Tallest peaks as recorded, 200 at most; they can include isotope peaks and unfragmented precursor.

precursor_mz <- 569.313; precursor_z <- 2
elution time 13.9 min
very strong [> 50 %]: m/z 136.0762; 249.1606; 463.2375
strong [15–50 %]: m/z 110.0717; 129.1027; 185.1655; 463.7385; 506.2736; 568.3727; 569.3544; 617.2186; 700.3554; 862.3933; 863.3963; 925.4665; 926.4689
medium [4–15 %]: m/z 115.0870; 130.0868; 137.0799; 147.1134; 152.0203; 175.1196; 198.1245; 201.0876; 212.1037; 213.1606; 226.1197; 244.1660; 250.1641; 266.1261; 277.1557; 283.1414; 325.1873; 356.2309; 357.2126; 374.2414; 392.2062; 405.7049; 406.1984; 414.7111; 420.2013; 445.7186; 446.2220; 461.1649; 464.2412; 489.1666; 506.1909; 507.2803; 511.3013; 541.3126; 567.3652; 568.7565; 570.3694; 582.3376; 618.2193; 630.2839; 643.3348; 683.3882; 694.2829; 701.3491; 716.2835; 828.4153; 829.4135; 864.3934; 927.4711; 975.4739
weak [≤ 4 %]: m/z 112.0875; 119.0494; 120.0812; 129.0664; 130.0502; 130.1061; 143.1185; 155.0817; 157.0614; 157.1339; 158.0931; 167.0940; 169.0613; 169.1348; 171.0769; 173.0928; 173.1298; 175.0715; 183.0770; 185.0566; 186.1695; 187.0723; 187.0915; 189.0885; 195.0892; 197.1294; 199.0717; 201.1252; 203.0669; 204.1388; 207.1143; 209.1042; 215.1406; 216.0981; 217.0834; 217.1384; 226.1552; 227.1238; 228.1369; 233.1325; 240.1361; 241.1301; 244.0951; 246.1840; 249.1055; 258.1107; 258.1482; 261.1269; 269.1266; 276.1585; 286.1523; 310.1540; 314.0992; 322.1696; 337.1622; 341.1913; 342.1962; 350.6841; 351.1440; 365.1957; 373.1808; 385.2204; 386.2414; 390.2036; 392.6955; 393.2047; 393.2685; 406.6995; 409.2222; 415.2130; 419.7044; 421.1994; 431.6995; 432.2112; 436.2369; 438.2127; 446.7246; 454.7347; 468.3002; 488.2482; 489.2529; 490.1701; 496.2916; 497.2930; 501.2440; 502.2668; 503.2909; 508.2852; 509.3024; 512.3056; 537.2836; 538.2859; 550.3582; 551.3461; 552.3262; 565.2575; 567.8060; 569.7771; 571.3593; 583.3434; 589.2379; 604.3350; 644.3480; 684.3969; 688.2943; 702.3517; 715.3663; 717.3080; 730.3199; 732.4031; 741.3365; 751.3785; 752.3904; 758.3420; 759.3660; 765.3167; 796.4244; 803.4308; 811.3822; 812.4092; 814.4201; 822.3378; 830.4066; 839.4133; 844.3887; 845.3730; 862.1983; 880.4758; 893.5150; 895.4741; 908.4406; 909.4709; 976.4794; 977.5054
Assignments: 175.1196: y1+ +R, 409.2222: y3+ +YA, 506.2736: y4+ +P, 643.3348: y5+ +H, 322.1696: y5++, 700.3554: y6+ +G, 350.6841: y6++, 828.4153: y7+ +Q, 414.7111: y7++, 925.4665: y8+ +P, 463.2375: y8++, 213.1606: b2+ +LV, 158.0931: y1-NH3+, 489.2529: y4-NH3+, 811.3822: y7-NH3+, 406.1984: y7-NH3++, 908.4406: y8-NH3+, 185.1655: a2+, 283.1414: internal PQG, 325.1873: internal VPQ, 420.2013: internal PQGH, 110.0717: imm. H, 112.0875: imm. R-NH3, 136.0762: imm. Y, 137.0799: imm. Y isotope, 186.1695: a2+ isotope, 406.6995: y7-NH3++ isotope, 415.2130: y7++ isotope, 463.7385: y8++ isotope, 464.2412: y8++ 2nd isotope, 507.2803: y4+ isotope, 508.2852: y4+ 2nd isotope, 829.4135: y7+ isotope, 926.4689: y8+ isotope, 927.4711: y8+ 2nd isotope
Peptide call: LVPQGHPYAR
Conf.: almost certain, 99%
Modified residues: none
Elemental formula: C52H80N16O13
Matched intensity: 39%
Neutral mass: 1136.611 Da
Order taken from the database: L1-V2, Y8-A9

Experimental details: Proteins were proteolysed with trypsin. Acquired with HCD fragmentation.